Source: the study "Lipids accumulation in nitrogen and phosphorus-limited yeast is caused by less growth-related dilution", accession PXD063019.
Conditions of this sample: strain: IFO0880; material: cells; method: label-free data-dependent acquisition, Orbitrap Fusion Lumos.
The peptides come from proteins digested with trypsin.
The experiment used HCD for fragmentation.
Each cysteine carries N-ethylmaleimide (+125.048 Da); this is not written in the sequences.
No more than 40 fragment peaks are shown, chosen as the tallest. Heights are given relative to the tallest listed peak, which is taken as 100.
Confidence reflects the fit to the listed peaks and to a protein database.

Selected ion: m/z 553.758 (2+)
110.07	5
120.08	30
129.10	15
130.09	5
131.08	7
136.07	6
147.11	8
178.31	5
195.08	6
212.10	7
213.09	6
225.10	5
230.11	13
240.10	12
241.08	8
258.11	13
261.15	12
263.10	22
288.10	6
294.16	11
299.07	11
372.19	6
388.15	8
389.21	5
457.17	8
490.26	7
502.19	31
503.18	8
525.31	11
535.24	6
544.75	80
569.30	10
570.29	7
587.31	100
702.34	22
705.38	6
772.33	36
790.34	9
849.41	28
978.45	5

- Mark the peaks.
  y5 at 587.31, precursor-H2O 2+ at 544.75, b4-H2O at 502.19, Imm-F at 120.08, y7 at 849.41, int. FD at 263.10, y6 at 702.34, y1-H2O at 129.10, b2 at 258.11, a2 at 230.11, b2-H2O at 240.10, y2 at 261.15, y5 2+ at 294.16, y5-H2O at 569.30, y1 at 147.11, b2-NH3 at 241.08, b3-NH3 at 388.15, b4-NH3 at 503.18, y5-NH3 at 570.29, y4 at 490.26, y3-NH3 at 372.19, int. DP at 213.09, y3 at 389.21, y1-NH3 at 130.09, y8 at 978.45

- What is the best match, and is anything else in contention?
  QEFDPTQNK 0.99

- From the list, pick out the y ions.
  y1, y2, y3, y4, y5, y6, y7 and y8.

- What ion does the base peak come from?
  The ion observed at m/z 587.31 is y5. It represents the last 5 residues (PTQNK), charge 1+.